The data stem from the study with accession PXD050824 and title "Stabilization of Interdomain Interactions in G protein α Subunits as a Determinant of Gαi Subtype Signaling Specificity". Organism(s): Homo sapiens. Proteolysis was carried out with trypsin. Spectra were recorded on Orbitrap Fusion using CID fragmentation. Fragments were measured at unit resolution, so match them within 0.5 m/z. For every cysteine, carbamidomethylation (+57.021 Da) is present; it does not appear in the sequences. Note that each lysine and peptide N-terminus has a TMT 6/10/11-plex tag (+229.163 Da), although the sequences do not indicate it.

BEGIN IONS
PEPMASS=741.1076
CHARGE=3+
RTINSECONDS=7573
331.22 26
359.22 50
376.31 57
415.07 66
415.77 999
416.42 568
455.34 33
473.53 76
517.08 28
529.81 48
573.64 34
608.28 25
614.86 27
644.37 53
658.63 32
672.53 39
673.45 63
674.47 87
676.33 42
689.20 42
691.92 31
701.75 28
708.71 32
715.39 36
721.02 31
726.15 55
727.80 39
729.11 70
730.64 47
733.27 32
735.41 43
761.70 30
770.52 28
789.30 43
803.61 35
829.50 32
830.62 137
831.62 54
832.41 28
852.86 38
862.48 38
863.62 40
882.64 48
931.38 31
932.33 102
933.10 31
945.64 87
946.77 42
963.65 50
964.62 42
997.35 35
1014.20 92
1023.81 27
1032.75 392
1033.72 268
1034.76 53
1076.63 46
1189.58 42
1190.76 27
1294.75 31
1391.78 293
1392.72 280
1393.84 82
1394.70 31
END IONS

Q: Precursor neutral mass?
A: The neutral mass is 2220.301 Da, from (m/z − 1.00728) × 3.

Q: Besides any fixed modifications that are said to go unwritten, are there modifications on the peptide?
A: No modifications to list.

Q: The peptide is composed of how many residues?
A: Length: 14 residues.

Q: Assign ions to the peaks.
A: {"331.22": "a1", "359.22": "b1", "376.31": "y1", "415.77": "y3(2+)", "644.37": "b4", "715.39": "b5", "830.62": "y3", "831.62": "y3 isotope", "862.48": "b6", "882.64": "y12(2+)", "932.33": "y13(2+)", "945.64": "y4", "946.77": "y4 isotope", "963.65": "b7", "1032.75": "y5", "1033.72": "y5 isotope", "1076.63": "b8", "1391.78": "b11", "1392.72": "b11 isotope"}

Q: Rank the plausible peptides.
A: EVGEAFTILSDPKK - confident